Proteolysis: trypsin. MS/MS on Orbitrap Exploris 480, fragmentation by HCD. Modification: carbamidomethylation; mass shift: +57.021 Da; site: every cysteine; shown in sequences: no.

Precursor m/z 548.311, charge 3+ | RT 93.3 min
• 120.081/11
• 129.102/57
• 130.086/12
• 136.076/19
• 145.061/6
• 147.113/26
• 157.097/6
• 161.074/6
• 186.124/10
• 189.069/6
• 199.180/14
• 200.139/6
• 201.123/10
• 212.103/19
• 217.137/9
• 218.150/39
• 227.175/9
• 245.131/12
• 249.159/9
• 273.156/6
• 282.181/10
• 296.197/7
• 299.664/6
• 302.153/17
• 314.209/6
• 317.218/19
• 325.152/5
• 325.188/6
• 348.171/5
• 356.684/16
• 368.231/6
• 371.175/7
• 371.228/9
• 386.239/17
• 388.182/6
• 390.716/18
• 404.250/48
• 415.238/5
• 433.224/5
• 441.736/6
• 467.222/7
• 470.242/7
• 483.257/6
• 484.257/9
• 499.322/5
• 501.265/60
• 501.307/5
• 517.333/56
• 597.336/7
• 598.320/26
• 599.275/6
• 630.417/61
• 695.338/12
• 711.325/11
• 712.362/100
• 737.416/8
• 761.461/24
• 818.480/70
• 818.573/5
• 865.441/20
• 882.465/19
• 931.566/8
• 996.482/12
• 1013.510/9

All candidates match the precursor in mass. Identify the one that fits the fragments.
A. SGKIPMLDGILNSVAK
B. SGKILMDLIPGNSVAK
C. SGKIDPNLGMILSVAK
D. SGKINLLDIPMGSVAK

Pick C, SGKIDPNLGMILSVAK. Compare the matched b and y ions: 7 for A, 8 for B, 20 for C and 7 for D.

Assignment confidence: 0.99
Peak labels:
y(1)-H2O	129.102
y(1)-NH3	130.086
b(2)	145.061
y(1)	147.113
GM-CO internal	161.074
GK internal	186.124
GM internal	189.069
IL-CO internal	199.180
y(2)-H2O	200.139
y(2)-NH3	201.123
PN internal	212.103
MI-CO internal	217.137
y(2)	218.150
IL internal	227.175
MI internal	245.131
b(3)	273.156
ILS-H2O internal	296.197
b(6) 2+	299.664
LGM internal	302.153
ILS internal	314.209
y(3)	317.218
PNL internal	325.188
b(7)-NH3 2+	348.171
b(7) 2+	356.684
b(4)-H2O	368.231
LSVA internal	371.228
b(4)	386.239
y(4)	404.250
LGMI internal	415.238
b(9)-NH3 2+	433.224
b(9) 2+	441.736
b(5)-H2O	483.257
y(5)-H2O	499.322
b(5)	501.265
y(5)	517.333
b(6)	598.320
y(6)	630.417
b(7)-NH3	695.338
b(7)	712.362
y(7)	761.461
y(8)	818.480
b(9)-NH3	865.441
b(9)	882.465
y(9)	931.566
b(10)-NH3	996.482
b(10)	1013.510